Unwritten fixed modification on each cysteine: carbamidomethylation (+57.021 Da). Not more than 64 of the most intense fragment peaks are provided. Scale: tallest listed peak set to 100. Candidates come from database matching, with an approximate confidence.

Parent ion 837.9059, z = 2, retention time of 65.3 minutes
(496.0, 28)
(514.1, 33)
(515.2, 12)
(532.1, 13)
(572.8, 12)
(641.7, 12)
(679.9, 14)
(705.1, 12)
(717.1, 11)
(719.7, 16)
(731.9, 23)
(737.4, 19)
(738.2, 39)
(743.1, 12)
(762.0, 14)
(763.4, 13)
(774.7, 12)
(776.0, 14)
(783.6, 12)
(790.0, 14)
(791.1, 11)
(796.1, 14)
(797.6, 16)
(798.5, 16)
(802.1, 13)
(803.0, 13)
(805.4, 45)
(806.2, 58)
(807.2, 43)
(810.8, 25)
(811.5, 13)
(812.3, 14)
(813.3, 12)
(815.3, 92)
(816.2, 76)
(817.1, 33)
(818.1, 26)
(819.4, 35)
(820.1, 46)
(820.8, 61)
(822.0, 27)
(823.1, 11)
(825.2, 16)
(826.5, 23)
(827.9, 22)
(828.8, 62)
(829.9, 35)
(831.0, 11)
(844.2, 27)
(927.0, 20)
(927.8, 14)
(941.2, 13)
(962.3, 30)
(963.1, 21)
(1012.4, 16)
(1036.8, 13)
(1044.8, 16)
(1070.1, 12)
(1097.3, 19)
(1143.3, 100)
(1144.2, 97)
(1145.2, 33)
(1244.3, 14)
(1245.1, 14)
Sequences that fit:
- TVETTPSELM[+15.9949]TFFR | 0.90
Mods: oxidation on M10
Chemical formula: C74H115N17O25S
Calculated monoisotopic mass: 1673.7971 Da
Precursor error: +0.1 ppm
Explained intensity: 16%
Bonds covered: 2 of 13
Residues the ladder does not order: T1-V2, E3-T5, P6-R14
Annotation:
(496.0, 28) ?
(514.1, 33) b5-H2O
(515.2, 12) b5-H2O isotope
(532.1, 13) b5
(572.8, 12) ?
(641.7, 12) ?
(679.9, 14) ?
(705.1, 12) ?
(717.1, 11) ?
(719.7, 16) ?
(731.9, 23) ?
(737.4, 19) ?
(738.2, 39) y12²⁺
(743.1, 12) ?
(762.0, 14) ?
(763.4, 13) ?
(774.7, 12) ?
(776.0, 14) ?
(783.6, 12) ?
(790.0, 14) ?
(791.1, 11) ?
(796.1, 14) ?
(797.6, 16) ?
(798.5, 16) ?
(802.1, 13) ?
(803.0, 13) ?
(805.4, 45) ?
(806.2, 58) ?
(807.2, 43) ?
(810.8, 25) ?
(811.5, 13) ?
(812.3, 14) ?
(813.3, 12) ?
(815.3, 92) ?
(816.2, 76) ?
(817.1, 33) ?
(818.1, 26) ?
(819.4, 35) ?
(820.1, 46) ?
(820.8, 61) ?
(822.0, 27) ?
(823.1, 11) ?
(825.2, 16) ?
(826.5, 23) ?
(827.9, 22) ?
(828.8, 62) prec-H2O²⁺
(829.9, 35) ?
(831.0, 11) ?
(844.2, 27) ?
(927.0, 20) ?
(927.8, 14) ?
(941.2, 13) ?
(962.3, 30) ?
(963.1, 21) ?
(1012.4, 16) ?
(1036.8, 13) ?
(1044.8, 16) ?
(1070.1, 12) ?
(1097.3, 19) ?
(1143.3, 100) y9
(1144.2, 97) ?
(1145.2, 33) ?
(1244.3, 14) ?
(1245.1, 14) ?

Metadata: Proteolytic enzyme: trypsin. Method used for fragmentation: CID. MS2 resolution: low (0.5 m/z tolerance).